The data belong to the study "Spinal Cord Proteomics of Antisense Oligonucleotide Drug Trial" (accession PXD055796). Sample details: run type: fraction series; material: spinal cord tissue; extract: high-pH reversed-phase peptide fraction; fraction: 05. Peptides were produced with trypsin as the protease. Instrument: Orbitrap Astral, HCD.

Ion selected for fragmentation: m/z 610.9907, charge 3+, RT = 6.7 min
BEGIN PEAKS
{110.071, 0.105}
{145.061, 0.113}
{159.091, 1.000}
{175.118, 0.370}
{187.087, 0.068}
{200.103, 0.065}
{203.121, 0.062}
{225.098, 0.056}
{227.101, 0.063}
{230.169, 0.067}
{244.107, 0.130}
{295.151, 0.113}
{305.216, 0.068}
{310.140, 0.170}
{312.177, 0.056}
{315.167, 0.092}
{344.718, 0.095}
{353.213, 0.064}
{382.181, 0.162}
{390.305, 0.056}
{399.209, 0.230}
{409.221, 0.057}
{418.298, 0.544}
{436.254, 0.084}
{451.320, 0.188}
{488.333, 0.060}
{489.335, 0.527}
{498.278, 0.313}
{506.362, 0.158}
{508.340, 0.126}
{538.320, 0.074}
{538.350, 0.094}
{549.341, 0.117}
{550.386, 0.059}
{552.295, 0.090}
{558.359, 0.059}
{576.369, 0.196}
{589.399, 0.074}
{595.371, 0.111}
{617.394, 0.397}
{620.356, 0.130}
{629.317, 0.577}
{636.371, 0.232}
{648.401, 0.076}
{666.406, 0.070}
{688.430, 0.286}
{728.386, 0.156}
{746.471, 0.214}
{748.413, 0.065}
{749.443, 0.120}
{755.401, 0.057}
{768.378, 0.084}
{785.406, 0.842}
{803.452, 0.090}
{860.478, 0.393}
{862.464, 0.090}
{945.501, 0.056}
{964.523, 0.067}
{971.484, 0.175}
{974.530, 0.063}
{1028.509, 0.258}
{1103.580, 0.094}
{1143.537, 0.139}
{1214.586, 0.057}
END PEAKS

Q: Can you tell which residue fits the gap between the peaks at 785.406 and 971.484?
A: A residue mass of 186.079, that of tryptophan (W), matches the observed gap of 186.078.

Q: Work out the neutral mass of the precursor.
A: Computed: 1829.950 Da. Method: (m/z − 1.00728) × 3.

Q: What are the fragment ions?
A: 110.07: immonium H | 159.09: immonium W | 175.12: y1 | 200.10: int AQ | 225.10: int SH | 244.11: int GW | 295.15: y2-NH3 | 305.22: intact tag | 312.18: y2 | 382.18: y3-NH3 | 390.31: a1 | 399.21: y3 | 418.30: b1 | 489.34: b2 | 498.28: y4 | 589.40: a3 | 617.39: b3 | 629.32: y5 | 688.43: b4 | 728.39: y6 | 768.38: y7-NH3 | 785.41: y7 | 803.45: b5 | 860.48: b6 | 971.48: y8 | 1028.51: y9 | 1103.58: b8 | 1143.54: y10

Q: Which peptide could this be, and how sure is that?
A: (tmtpro)-LAQAN(deam)GWGVMVSHR
ID confidence: 99%

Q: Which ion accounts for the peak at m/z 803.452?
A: It is b5 at m/z 803.452: the first 5 residues (LAQAN), charge 1+.

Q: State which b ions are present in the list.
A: b1, b2, b3, b4, b5, b6 and b8.

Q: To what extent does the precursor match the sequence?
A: m/z calculated: 610.9917. Resulting error: -1.6 ppm.